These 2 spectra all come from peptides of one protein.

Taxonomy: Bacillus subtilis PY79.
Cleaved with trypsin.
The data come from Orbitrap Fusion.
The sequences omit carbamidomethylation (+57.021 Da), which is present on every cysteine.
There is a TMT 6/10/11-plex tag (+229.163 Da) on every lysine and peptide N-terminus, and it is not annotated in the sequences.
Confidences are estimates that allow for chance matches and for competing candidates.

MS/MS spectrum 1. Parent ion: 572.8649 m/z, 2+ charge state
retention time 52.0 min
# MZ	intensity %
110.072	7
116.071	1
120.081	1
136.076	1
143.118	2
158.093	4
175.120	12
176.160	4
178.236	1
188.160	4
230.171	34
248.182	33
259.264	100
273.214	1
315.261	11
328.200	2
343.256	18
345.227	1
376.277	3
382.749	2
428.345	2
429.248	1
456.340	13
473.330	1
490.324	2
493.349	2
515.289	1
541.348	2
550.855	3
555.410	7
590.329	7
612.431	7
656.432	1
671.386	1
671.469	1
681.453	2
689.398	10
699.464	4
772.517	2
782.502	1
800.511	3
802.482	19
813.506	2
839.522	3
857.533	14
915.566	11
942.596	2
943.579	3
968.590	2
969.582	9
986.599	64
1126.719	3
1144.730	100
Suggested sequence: LIVGSTGIR
Match probability: 0.99
Annotation: y1 (175.120), y3 (345.227), y6 (590.329), y7 (689.398), y8 (802.482), b1 (343.256), b2 (456.340), b3 (555.410), b4 (612.431), b5 (699.464), b6 (800.511), b7 (857.533), y1-17 (158.093), y3-17 (328.200), y4-17 (429.248), y7-18 (671.386), b5-18 (681.453), b6-18 (782.502), b7-18 (839.522), a1 (315.261), a2 (428.345), a5 (671.469), a6 (772.517), p (1144.730), tag ion (230.171)

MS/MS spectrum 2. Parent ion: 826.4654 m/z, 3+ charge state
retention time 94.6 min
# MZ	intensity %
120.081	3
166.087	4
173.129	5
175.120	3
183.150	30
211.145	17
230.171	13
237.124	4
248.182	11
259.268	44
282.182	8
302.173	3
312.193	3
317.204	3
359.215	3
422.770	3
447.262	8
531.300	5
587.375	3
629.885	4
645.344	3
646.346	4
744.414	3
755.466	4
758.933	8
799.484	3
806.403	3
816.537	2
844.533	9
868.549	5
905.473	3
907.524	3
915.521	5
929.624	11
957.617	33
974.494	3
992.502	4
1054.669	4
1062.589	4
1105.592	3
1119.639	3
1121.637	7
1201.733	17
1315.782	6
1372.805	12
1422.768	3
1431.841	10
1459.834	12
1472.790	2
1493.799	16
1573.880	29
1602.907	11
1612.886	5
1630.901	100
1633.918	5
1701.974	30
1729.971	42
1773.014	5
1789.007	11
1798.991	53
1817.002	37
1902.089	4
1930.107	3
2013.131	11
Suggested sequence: EQKLPFGGGSGGGVSITPIAF
Match probability: 0.99
Annotation: y1 (166.087), y2 (237.124), y4 (447.262), y12 (1105.592), b1 (359.215), b3 (844.533), b3(2+) (422.770), b4 (957.617), b5 (1054.669), b6 (1201.733), b7(2+) (629.885), b8 (1315.782), b9 (1372.805), b10 (1459.834), b11(2+) (758.933), b12 (1573.880), b13 (1630.901), b14 (1729.971), b15 (1817.002), b13-18 (1612.886), b15-18 (1798.991), b17-18 (2013.131), a3 (816.537), a4 (929.624), a10 (1431.841), a13 (1602.907), a14 (1701.974), a15 (1789.007), internal-LP-28 (183.150), internal-LP (211.145), internal-PIA (282.182), internal-SIT (302.173), internal-ITP (312.193), F immonium (120.081), tag ion (230.171)

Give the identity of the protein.
Uncharacterized spore protein YtfJ (ytfJ, O34806).

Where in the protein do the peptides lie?
EQKLPFGGGSGGGVSITPIAF (72-92), LIVGSTGIR (93-101).

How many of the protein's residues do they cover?
20% (30 of 151 residues).